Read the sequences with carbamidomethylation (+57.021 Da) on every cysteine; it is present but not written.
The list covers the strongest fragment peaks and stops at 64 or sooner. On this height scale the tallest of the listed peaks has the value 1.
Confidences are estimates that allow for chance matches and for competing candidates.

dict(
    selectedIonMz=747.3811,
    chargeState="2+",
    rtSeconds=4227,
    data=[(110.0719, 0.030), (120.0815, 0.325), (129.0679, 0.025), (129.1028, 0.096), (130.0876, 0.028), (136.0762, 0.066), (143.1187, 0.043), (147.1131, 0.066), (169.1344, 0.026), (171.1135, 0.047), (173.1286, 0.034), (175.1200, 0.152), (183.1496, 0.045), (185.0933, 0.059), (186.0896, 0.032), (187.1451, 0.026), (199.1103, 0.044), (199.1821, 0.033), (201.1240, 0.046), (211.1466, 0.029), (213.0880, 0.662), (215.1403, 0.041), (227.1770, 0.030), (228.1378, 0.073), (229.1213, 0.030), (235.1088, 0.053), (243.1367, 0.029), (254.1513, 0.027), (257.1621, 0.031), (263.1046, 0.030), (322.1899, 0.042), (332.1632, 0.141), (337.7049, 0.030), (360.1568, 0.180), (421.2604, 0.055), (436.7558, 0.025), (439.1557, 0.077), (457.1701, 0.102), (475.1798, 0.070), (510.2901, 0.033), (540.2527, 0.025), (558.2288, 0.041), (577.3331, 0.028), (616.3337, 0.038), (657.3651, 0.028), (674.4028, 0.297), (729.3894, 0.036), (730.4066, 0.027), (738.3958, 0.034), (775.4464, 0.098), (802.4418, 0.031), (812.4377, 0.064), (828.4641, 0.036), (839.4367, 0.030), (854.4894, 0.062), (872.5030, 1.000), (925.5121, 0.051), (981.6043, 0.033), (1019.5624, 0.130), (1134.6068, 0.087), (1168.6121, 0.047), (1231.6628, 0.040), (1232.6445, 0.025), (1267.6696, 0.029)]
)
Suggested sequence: (fo)-SFPDFPTPGVVFR - 0.85
Mods: formylation on the N-terminus
Chemical formula: C72H100N16O19
Theoretical neutral mass: 1492.7351 Da
Matched intensity: 72%
Cleavages seen: 9 of 12
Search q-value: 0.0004
Measured neutral mass: 1492.748 Da
Labelled peaks: 175.12 [y_1 +R] | 322.19 [y_2 +F] | 421.26 [y_3 +V] | 674.40 [y_6 +PGV] | 337.70 [y_6^2] | 775.45 [y_7 +T] | 872.50 [y_8 +P] | 436.76 [y_8^2] | 1019.56 [y_9 +F] | 510.29 [y_9^2] | 1134.61 [y_10 +D] | 1231.66 [y_11 +P] | 616.33 [y_11^2] | 263.10 [b_2 +(fo)-SF] | 360.16 [b_3 +P] | 475.18 [b_4 +D] | 854.49 [y_8-18] | 457.17 [b_4-18] | 235.11 [a_2] | 332.16 [a_3] | 171.11 [int. PT-28] | 185.09 [int. PD-28] | 199.11 [int. PT] | 213.09 [int. PD] | 254.15 [int. PGV] | 120.08 [immonium F]

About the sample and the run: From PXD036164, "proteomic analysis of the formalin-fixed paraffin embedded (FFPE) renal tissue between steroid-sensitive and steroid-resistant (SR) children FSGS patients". Sampled organism(s): Homo sapiens. Sample details: material: kidney biopsy, formalin-fixed paraffin-embedded; clinical group: focal segmental glomerulosclerosis (children). The proteins underwent trypsin digestion. Fragmentation by HCD; spectra measured on Q Exactive HF.